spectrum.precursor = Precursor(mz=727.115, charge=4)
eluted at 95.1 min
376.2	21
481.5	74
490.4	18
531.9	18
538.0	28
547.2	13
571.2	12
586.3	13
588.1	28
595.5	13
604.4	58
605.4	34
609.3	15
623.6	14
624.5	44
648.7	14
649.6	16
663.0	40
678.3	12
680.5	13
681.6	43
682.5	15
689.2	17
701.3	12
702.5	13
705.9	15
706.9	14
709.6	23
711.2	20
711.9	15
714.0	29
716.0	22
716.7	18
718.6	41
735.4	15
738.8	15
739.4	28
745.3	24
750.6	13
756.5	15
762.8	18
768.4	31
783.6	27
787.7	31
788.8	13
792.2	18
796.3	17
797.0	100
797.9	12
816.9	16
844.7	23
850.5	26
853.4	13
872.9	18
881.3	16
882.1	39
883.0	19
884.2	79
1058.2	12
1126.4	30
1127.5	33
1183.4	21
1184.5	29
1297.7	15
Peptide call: EQTTVDHFWGLDDDGDLK[TMT6plex]GGNK[TMT6plex]
P(correct): 0.99
Modified residues: a TMT 6/10/11-plex tag on K18 and a TMT 6/10/11-plex tag on K22 | Elemental formula: C121[13C]8H195N31[15N]2O43 | Calculated mass: 2904.4296 Da | Intensity explained: 30% | Backbone bonds with an ion: 11 of 21 | Source protein: SUN domain-containing protein 1 (SUN1, O94901) | Taxon: Homo sapiens | Neutral mass: 2904.431 Da
Annotated peaks:
376.2	21 <y1>
481.5	74 <y5(2+)>
490.4	18 <y2>
531.9	18 <n/a>
538.0	28 <y6(2+)>
547.2	13 <y3>
571.2	12 <n/a>
586.3	13 <n/a>
588.1	28 <y13(3+)>
595.5	13 <y7(2+)>
604.4	58 <y4>
605.4	34 <n/a>
609.3	15 <n/a>
623.6	14 <n/a>
624.5	44 <n/a>
648.7	14 <n/a>
649.6	16 <n/a>
663.0	40 <n/a>
678.3	12 <n/a>
680.5	13 <n/a>
681.6	43 <y9(2+)>
682.5	15 <n/a>
689.2	17 <n/a>
701.3	12 <n/a>
702.5	13 <n/a>
705.9	15 <n/a>
706.9	14 <n/a>
709.6	23 <n/a>
711.2	20 <n/a>
711.9	15 <n/a>
714.0	29 <n/a>
716.0	22 <n/a>
716.7	18 <n/a>
718.6	41 <n/a>
735.4	15 <n/a>
738.8	15 <n/a>
739.4	28 <n/a>
745.3	24 <n/a>
750.6	13 <n/a>
756.5	15 <n/a>
762.8	18 <n/a>
768.4	31 <b18(3+)>
783.6	27 <n/a>
787.7	31 <n/a>
788.8	13 <n/a>
792.2	18 <n/a>
796.3	17 <y11(2+)>
797.0	100 <n/a>
797.9	12 <n/a>
816.9	16 <n/a>
844.7	23 <n/a>
850.5	26 <n/a>
853.4	13 <y12(2+)>
872.9	18 <n/a>
881.3	16 <n/a>
882.1	39 <n/a>
883.0	19 <n/a>
884.2	79 <n/a>
1058.2	12 <n/a>
1126.4	30 <b9-H2O>
1127.5	33 <b9-NH3>
1183.4	21 <b10-H2O>
1184.5	29 <b10-NH3>
1297.7	15 <n/a>

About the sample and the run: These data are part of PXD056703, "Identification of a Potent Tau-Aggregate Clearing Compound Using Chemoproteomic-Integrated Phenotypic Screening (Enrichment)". Sample origin: Homo sapiens. The sample: strain: SH-SY5Y; material: cell lysate; extract: streptavidin enrichment of probe-labelled proteins. The digest was prepared with trypsin. Tandem mass spectra were obtained on Orbitrap Fusion Lumos by means of CID fragmentation. Fragment masses are of low resolution, good to about 0.5 m/z.